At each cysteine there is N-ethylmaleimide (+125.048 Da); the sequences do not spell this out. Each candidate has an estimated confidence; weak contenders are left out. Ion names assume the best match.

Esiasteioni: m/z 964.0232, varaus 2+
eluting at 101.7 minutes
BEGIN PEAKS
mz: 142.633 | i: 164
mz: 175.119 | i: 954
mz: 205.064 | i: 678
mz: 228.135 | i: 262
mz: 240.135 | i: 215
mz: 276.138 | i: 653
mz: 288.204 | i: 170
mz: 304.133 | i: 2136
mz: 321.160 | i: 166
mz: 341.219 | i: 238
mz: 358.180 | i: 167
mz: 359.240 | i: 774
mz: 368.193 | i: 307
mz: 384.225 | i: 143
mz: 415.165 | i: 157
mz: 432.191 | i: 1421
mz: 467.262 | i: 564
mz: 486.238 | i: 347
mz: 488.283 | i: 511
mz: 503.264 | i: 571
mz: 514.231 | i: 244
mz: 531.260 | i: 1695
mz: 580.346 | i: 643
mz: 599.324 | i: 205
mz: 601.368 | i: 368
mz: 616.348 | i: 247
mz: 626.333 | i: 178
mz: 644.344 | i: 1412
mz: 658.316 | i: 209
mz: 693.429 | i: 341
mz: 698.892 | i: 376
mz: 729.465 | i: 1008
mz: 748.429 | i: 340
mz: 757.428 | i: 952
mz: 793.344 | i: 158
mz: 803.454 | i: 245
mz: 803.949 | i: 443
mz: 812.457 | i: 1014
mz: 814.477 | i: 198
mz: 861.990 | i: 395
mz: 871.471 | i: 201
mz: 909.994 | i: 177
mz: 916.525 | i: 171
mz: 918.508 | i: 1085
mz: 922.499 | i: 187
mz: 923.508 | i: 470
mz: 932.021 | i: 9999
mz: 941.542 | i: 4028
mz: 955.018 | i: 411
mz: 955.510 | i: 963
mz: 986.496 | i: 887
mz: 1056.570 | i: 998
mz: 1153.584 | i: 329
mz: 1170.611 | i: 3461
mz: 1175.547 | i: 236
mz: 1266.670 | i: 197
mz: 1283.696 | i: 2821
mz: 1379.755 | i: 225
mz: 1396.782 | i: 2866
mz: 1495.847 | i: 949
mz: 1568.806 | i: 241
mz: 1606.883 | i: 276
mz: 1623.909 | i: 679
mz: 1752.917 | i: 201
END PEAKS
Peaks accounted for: 175.119 = y1+ +R; 288.204 = y2+ +I; 359.240 = y3+ +A; 488.283 = y4+ +E; 601.368 = y5+ +L; 729.465 = y6+ +K; 941.542 = y8+ +PD; 1056.570 = y9+ +D; 1170.611 = y10+ +N; 1283.696 = y11+ +I; 1396.782 = y12+ +L; 698.892 = y12++; 1495.847 = y13+ +V; 748.429 = y13++; 1623.909 = y14+ +Q; 812.457 = y14++; 861.990 = y15++ +V; 205.064 = b2+ +M(ox)G; 304.133 = b3+ +V; 432.191 = b4+ +Q; 531.260 = b5+ +V; 644.344 = b6+ +L; 757.428 = b7+ +I; 871.471 = b8+ +N; 986.496 = b9+ +D; 1568.806 = b14+; 1752.917 = b16+ +AI; 1153.584 = y10-NH3+; 1266.670 = y11-NH3+; 1379.755 = y12-NH3+; 1606.883 = y14-NH3+; 803.454 = y14-H2O++; 803.949 = y14-NH3++; 240.135 = b3-CH4SO+; 368.193 = b4-CH4SO+; 415.165 = b4-NH3+; 467.262 = b5-CH4SO+; 514.231 = b5-NH3+; 580.346 = b6-CH4SO+; 626.333 = b6-H2O+; 693.429 = b7-CH4SO+; 922.499 = b9-CH4SO+; 276.138 = a3+; 503.264 = a5+; 616.348 = a6+; 932.021 = p-CH4SO++; 955.018 = p-H2O++; 955.510 = p-NH3++; 228.135 = int VQ; 341.219 = int QVL; 384.225 = int GVQV
Sequence: M(ox)GVQVLINDPDKLEAIR
Conf.: 0.99
Modified residues: oxidation on M1
Chemical formula: C83H143N23O27S
Calculated monoisotopic mass: 1926.0244 Da
Precursor error: +3.8 ppm
Cleavages seen: 14 of 16
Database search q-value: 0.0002
Protein: T-complex protein 1 subunit alpha (CCT1, P12613)
Protein positions: 251-267
Measured neutral mass: 1926.032 Da

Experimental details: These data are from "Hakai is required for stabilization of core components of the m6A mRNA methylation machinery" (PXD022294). The sample material stems from Drosophila melanogaster. Conditions of this sample: strain: S2R+; material: cells; silac mix: Hakai knockdown (heavy) vs lacZ control knockdown (light), forward. Proteolysis was carried out with trypsin. MS/MS on Q Exactive Plus, fragmentation by HCD.